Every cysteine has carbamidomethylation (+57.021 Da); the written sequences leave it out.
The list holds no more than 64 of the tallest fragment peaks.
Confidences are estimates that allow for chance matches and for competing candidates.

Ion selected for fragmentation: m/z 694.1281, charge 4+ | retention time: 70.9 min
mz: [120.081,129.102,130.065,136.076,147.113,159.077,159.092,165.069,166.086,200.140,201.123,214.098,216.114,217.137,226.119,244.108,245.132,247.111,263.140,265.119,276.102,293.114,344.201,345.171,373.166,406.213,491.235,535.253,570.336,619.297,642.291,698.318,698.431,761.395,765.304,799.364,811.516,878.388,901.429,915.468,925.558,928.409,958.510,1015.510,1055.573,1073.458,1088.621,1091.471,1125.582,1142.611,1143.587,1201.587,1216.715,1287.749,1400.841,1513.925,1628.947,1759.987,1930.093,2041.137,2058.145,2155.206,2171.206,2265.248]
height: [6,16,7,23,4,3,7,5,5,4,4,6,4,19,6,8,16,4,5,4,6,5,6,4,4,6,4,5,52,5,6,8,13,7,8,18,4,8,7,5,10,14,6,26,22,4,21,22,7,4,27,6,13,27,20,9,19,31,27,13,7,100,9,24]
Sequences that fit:
1. MLVM[Oxidation]QPQGLMDIIAKYNIKPGAVAR, probability 99%
PTMs: oxidation on M4 | Molecular formula: C123H209N33O33S3 | Calculated mass: 2772.4853 Da | Stretches of unproven order: M1-L2, P20-R25
Peak annotations:
immonium Y: 136.076
int AK: 200.140
a2: 217.137
int QP: 226.119
b2: 245.132
int VM[Oxidation]: 247.111
int M[Oxidation]Q: 276.102
b3: 344.201
b4: 491.235
y6: 570.336
b5: 619.297
int PQGLMD: 642.291
y7: 698.431
y8: 811.516
b8: 901.429
y9: 925.558
y10: 1088.621
y11: 1216.715
y12: 1287.749
y13: 1400.841
y14: 1513.925
y15: 1628.947
y16: 1759.987
y18: 1930.093
y19-NH3: 2041.137
y19: 2058.145
y20: 2155.206
y21-H2O: 2265.248
Another precursor seems to contribute: SAAQYEDIIYETYEGMAK, charge 3, m/z 694.65; its peaks: y1 147.113, b2 159.077, y4 406.213, y5 535.253, y6 698.318, b7 765.304, y7 799.364, b8 878.388, y8 928.409, y9 1091.471

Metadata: Digested with trypsin. Note that the instrument was Orbitrap Exploris 480.